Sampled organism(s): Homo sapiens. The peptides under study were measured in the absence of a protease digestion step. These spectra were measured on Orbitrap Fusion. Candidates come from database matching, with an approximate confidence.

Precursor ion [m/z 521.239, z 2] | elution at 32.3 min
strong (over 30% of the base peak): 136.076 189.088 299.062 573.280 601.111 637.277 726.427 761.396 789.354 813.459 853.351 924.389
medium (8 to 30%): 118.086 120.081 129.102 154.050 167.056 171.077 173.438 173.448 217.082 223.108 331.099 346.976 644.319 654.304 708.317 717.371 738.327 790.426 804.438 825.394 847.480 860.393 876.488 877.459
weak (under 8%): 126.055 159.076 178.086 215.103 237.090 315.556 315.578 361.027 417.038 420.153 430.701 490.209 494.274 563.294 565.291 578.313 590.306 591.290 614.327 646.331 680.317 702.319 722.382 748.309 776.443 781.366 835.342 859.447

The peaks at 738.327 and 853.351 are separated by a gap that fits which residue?
Here the gap is 115.024, a match for aspartate (D) with its residue mass of 115.027.

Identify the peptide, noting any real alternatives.
SEFRAM[Oxidation]DAV (confidence 99%)

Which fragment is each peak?
y1+ = 118.086, immonium F = 120.081, a2+ = 189.088, b2+ = 217.082, int RAM[Oxidation]D = 490.209, a5+ = 563.294, b5-H2O+ = 573.280, b5+ = 591.290, y6-CH4SO+ = 614.327, b6+ = 738.327, y7-CH4SO+ = 761.396, b7-CH4SO+ = 789.354, y7+ = 825.394, b7-H2O+ = 835.342, b7+ = 853.351, b8-CH4SO+ = 860.393, b8+ = 924.389

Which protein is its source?
Transcriptional regulator ATRX (ATRX, P46100), residues 415 to 423.

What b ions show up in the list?
b2, b5, b6, b7 and b8.

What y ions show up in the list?
y1 and y7.